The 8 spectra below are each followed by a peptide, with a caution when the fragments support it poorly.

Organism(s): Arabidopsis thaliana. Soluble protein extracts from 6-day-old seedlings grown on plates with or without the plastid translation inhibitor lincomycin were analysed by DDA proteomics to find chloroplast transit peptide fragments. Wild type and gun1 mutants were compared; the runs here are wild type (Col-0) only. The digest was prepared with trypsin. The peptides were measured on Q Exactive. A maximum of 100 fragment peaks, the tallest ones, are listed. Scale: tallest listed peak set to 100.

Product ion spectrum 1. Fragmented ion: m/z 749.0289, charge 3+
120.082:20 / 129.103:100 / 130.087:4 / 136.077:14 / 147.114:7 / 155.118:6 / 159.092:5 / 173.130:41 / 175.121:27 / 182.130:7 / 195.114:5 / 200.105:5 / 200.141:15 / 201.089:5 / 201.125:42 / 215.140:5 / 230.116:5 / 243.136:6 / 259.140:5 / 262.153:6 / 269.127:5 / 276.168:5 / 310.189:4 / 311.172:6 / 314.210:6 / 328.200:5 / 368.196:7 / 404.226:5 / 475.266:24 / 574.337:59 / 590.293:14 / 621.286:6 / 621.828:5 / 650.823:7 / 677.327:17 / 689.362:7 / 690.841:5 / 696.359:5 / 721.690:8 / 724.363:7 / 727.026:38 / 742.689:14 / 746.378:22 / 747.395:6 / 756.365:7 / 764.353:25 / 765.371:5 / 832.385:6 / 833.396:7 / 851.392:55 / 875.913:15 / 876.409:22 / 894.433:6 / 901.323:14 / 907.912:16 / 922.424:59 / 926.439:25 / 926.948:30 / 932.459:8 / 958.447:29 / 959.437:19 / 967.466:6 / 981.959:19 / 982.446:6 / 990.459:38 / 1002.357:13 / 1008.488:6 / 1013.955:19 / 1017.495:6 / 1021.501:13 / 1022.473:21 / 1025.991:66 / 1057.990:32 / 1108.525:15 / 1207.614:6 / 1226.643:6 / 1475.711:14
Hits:
- KAQTSTDRFEM[+15.9949]WGDGLQTR as its M+2 isotope [confident, 98%]
Chemical formula: C94H147N29O33S
Calculated mass: 2242.0437 Da
Explained intensity: 44%
Marked peaks:
* 175.121 = y1
* 276.168 = y2
* 404.226 = y3
* 574.337 = y5
* 689.362 = y6
* 746.378 = y7
* 932.459 = y8
* 756.365 = y12 2+
* 907.912 = y15 2+
* 958.447 = y16 2+
* 1022.473 = y17 2+
* 1057.990 = y18 2+
* 200.141 = b2
* 328.200 = b3
* 259.140 = y2-NH3
* 724.363 = y12-CH4SO 2+
* 875.913 = y15-CH4SO 2+
* 926.439 = y16-CH4SO 2+
* 1013.955 = y17-NH3 2+
* 182.130 = b2-H2O
* 310.189 = b3-H2O
* 311.172 = b3-NH3
* 1017.495 = b9-H2O
* 1025.991 = b18-H2O 2+
* 727.026 = p-CH4SO 3+
* 742.689 = p-NH3 3+
* 120.082 = imm(F)
* 159.092 = imm(W)
* 876.409 = y15-CH4SO 2+ M+1
* 926.948 = y16-CH4SO 2+ M+1

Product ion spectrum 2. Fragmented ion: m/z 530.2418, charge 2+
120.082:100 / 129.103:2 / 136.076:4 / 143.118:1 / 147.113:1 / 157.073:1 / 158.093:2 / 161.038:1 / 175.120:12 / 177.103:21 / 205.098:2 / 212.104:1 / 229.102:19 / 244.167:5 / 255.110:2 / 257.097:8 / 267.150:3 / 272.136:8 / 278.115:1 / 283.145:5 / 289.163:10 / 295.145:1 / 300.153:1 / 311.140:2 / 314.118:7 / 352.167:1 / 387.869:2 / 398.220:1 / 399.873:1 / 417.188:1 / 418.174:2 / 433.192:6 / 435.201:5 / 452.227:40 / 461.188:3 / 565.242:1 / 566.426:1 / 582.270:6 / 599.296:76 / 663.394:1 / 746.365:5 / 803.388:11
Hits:
- C[+39.9949]LGFFYNR [likely, 75%]
Marked peaks:
* 175.120 = y1
* 289.163 = y2
* 452.227 = y3
* 599.296 = y4
* 300.153 = y4 2+
* 746.365 = y5
* 803.388 = y6
* 257.097 = b2
* 314.118 = b3
* 461.188 = b4
* 158.093 = y1-NH3
* 272.136 = y2-NH3
* 435.201 = y3-NH3
* 582.270 = y4-NH3
* 229.102 = a2
* 433.192 = a4
* 177.103 = int. GF-CO
* 205.098 = int. GF
* 267.150 = int. FF-CO
* 278.115 = int. YN
* 283.145 = int. FY-CO
* 295.145 = int. FF
* 311.140 = int. FY
* 352.167 = int. GFF
* 120.082 = imm(F)
* 136.076 = imm(Y)

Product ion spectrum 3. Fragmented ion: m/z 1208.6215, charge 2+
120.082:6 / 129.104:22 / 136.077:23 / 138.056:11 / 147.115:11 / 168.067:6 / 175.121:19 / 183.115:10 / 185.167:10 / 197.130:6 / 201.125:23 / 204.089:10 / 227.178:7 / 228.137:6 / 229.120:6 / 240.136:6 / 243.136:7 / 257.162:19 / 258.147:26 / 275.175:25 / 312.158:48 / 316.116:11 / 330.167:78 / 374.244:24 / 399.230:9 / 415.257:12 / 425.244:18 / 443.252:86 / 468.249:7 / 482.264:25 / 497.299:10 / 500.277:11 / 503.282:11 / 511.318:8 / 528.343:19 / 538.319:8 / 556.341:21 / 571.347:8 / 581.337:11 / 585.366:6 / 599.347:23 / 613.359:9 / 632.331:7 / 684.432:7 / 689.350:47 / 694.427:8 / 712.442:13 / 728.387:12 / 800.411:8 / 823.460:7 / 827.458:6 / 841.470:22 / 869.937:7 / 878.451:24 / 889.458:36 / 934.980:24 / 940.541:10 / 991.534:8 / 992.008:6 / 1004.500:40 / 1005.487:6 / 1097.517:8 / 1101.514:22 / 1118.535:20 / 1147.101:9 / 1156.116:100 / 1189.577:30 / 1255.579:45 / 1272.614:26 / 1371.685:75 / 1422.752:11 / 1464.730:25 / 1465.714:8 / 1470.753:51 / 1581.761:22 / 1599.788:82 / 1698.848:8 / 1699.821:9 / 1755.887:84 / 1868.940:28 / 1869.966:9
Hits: no peptide assigned

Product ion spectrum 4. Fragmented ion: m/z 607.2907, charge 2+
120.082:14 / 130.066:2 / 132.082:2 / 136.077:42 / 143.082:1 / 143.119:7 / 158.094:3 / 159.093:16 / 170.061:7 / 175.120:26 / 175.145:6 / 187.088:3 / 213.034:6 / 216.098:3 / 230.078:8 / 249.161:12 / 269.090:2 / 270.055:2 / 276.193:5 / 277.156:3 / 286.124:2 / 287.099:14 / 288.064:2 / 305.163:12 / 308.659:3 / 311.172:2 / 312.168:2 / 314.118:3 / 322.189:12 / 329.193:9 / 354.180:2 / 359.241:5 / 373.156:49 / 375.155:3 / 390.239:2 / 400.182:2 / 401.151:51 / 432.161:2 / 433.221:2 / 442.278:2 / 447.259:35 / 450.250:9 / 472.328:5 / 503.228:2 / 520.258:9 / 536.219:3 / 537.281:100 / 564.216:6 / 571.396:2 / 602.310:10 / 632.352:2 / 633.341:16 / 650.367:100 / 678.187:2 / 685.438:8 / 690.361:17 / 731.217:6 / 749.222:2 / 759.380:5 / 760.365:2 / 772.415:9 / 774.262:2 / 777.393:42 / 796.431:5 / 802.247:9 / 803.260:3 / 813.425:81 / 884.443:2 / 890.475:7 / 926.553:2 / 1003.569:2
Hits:
- C[+39.9949]SGLYLSQFR [likely, 75%]
Marked peaks:
* 175.120 = y1
* 322.189 = y2
* 450.250 = y3
* 537.281 = y4
* 650.367 = y5
* 813.425 = y6
* 288.064 = b3
* 401.151 = b4
* 564.216 = b5
* 158.094 = y1-NH3
* 305.163 = y2-NH3
* 433.221 = y3-NH3
* 520.258 = y4-NH3
* 632.352 = y5-H2O
* 633.341 = y5-NH3
* 213.034 = b2-H2O
* 270.055 = b3-H2O
* 373.156 = a4
* 536.219 = a5
* 216.098 = int. SQ
* 249.161 = int. LY-CO
* 277.156 = int. LY
* 390.239 = int. LYL
* 120.082 = imm(F)
* 136.077 = imm(Y)

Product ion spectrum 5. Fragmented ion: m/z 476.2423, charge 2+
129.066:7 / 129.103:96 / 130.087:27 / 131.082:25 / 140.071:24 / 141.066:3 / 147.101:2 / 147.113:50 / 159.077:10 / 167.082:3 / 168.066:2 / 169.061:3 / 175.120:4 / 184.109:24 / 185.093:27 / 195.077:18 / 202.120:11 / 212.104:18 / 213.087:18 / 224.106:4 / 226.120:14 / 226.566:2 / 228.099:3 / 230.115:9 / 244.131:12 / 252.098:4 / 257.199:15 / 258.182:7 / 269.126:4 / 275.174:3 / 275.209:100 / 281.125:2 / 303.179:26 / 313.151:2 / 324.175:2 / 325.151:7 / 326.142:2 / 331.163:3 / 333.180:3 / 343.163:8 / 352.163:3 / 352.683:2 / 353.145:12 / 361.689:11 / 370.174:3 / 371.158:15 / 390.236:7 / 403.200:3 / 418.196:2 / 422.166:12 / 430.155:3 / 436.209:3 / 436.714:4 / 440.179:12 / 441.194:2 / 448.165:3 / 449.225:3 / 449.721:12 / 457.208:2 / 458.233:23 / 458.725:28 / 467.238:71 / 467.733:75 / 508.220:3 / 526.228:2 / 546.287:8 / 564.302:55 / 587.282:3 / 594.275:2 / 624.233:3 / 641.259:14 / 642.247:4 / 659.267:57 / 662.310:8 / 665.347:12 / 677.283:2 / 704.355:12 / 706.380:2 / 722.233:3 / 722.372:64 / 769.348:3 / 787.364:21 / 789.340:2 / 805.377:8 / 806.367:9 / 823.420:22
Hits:
- QTGTSSDKK [confident, 99%]
Chemical formula: C37H66N12O17
Calculated mass: 950.4669 Da
Explained intensity: 70%
Marked peaks:
* 147.113 = y1
* 275.209 = y2
* 390.236 = y3
* 564.302 = y5
* 665.347 = y6
* 333.180 = y6 2+
* 722.372 = y7
* 361.689 = y7 2+
* 823.420 = y8
* 230.115 = b2
* 677.283 = b7
* 805.377 = b8
* 129.103 = y1-H2O
* 130.087 = y1-NH3
* 257.199 = y2-H2O
* 258.182 = y2-NH3
* 546.287 = y5-H2O
* 324.175 = y6-H2O 2+
* 704.355 = y7-H2O
* 352.683 = y7-H2O 2+
* 212.104 = b2-H2O
* 213.087 = b2-NH3
* 269.126 = b3-H2O
* 370.174 = b4-H2O
* 371.158 = b4-NH3
* 457.208 = b5-H2O
* 659.267 = b7-H2O
* 787.364 = b8-H2O
* 202.120 = a2
* 467.238 = p-H2O 2+
* 467.733 = p-NH3 2+
* 131.082 = int. TG-CO
* 141.066 = int. TG-H2O
* 159.077 = int. TG
* 244.131 = int. DK
* 313.151 = int. SDK-H2O
* 331.163 = int. SDK
* 418.196 = int. SSDK

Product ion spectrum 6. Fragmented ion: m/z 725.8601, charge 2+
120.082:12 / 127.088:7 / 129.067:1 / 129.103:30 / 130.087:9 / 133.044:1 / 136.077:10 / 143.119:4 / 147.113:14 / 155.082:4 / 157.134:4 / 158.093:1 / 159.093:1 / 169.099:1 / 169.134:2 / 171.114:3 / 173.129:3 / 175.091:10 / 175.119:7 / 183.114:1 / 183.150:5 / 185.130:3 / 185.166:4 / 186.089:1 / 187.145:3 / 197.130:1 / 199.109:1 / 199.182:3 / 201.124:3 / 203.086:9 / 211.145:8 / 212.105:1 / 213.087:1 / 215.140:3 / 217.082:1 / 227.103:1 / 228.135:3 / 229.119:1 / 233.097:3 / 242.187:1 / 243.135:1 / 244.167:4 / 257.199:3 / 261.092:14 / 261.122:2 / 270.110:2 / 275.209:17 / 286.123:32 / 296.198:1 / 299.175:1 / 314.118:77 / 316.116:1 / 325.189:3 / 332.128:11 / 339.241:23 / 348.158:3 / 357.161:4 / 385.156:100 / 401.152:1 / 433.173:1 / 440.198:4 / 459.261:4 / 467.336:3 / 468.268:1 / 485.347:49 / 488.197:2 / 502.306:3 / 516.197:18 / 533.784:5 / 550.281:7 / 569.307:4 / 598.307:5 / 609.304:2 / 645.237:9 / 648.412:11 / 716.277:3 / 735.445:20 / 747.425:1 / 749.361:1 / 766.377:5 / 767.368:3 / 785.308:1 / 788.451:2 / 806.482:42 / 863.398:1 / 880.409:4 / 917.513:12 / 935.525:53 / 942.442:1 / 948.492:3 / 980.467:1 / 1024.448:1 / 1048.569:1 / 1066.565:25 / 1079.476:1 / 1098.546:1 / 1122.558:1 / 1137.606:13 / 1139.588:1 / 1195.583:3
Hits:
- C[+39.9949]GIAMEASYPIKK [likely, 70%]
Marked peaks:
* 147.113 = y1
* 275.209 = y2
* 485.347 = y4
* 648.412 = y5
* 735.445 = y6
* 806.482 = y7
* 935.525 = y8
* 468.268 = y8 2+
* 1066.565 = y9
* 533.784 = y9 2+
* 1137.606 = y10
* 569.307 = y10 2+
* 314.118 = b3
* 385.156 = b4
* 516.197 = b5
* 645.237 = b6
* 716.277 = b7
* 129.103 = y1-H2O
* 130.087 = y1-NH3
* 257.199 = y2-H2O
* 467.336 = y4-H2O
* 917.513 = y8-H2O
* 459.261 = y8-H2O 2+
* 286.123 = a3
* 357.161 = a4
* 143.119 = int. GI-CO
* 157.134 = int. IA-CO
* 171.114 = int. GI
* 175.091 = int. AM-CO
* 183.150 = int. PI-CO
* 185.130 = int. IA
* 203.086 = int. AM
* 211.145 = int. PI
* 233.097 = int. ME-CO
* 242.187 = int. IK
* 261.092 = int. ME
* 332.128 = int. AME
* 339.241 = int. PIK
* 348.158 = int. SYP
* 502.306 = int. YPIK
* 136.077 = imm(Y)

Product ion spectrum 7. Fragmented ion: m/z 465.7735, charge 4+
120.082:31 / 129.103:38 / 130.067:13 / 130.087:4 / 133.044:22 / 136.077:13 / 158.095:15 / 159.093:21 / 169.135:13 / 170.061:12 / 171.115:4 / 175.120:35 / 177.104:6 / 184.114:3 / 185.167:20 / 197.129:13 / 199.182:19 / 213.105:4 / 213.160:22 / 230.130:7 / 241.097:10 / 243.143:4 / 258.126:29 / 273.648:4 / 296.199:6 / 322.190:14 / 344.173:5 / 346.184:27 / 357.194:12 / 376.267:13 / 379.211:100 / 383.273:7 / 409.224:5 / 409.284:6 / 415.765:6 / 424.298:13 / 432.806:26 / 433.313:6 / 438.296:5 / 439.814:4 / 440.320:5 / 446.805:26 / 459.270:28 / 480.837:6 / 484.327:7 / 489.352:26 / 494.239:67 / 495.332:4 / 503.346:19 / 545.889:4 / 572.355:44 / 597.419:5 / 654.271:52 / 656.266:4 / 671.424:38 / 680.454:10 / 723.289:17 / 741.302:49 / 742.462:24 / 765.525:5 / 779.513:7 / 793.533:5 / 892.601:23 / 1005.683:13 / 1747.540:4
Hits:
- KLNKPVVLLISC[+57.0215]DGFR as its M+1 isotope [confident, 99%]
Chemical formula: C84H143N23O22S
Calculated mass: 1858.0499 Da
Explained intensity: 53%
Marked peaks:
* 175.120 = y1
* 322.190 = y2
* 379.211 = y3
* 494.239 = y4
* 654.271 = y5
* 741.302 = y6
* 484.327 = b4
* 680.454 = b6
* 779.513 = b7
* 892.601 = b8
* 446.805 = b8 2+
* 1005.683 = b9
* 503.346 = b9 2+
* 158.095 = y1-NH3
* 723.289 = y6-H2O
* 438.296 = b8-NH3 2+
* 169.135 = int. PV-CO
* 185.167 = int. VL-CO
* 197.129 = int. PV
* 213.160 = int. VL
* 296.199 = int. PVV
* 409.284 = int. PVVL
* 120.082 = imm(F)
* 133.044 = imm(C(cam))

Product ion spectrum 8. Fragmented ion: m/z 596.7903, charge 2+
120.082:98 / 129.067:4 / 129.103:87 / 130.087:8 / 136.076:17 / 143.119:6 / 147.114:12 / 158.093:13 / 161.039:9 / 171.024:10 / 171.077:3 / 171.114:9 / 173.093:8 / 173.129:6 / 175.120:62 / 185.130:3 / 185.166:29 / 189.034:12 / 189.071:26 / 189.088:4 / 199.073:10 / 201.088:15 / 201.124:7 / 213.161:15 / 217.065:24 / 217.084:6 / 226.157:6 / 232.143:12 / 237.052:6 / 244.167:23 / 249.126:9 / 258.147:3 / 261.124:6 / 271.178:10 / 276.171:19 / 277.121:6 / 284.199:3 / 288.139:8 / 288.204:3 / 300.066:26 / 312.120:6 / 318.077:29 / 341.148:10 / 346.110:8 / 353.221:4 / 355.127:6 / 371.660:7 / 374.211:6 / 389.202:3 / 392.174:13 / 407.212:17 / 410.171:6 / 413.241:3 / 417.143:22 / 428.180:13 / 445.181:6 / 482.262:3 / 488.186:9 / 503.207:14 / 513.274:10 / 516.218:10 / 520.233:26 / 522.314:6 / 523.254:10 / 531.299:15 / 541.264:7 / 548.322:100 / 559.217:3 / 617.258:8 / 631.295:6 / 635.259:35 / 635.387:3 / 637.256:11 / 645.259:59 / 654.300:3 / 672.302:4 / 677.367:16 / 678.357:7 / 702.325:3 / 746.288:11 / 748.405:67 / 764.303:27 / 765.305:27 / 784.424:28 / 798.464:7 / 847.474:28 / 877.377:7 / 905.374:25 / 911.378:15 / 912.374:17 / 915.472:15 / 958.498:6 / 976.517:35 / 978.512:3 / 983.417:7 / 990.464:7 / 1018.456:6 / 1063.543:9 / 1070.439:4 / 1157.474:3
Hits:
- M[+15.9949]S[-18.0106]EVAEPYIR [probable, 90%]
Chemical formula: C52H81N13O17S
Calculated mass: 1191.5594 Da
Explained intensity: 36%
Marked peaks:
* 175.120 = y1
* 288.204 = y2
* 548.322 = y4
* 677.367 = y5
* 748.405 = y6
* 847.474 = y7
* 976.517 = y8
* 217.065 = b2
* 346.110 = b3
* 445.181 = b4
* 516.218 = b5
* 645.259 = b6
* 905.374 = b8
* 1018.456 = b9
* 158.093 = y1-NH3
* 271.178 = y2-NH3
* 531.299 = y4-NH3
* 958.498 = y8-H2O
* 189.071 = a2
* 877.377 = a8
* 990.464 = a9
* 374.211 = int. PYI
* 136.076 = imm(Y)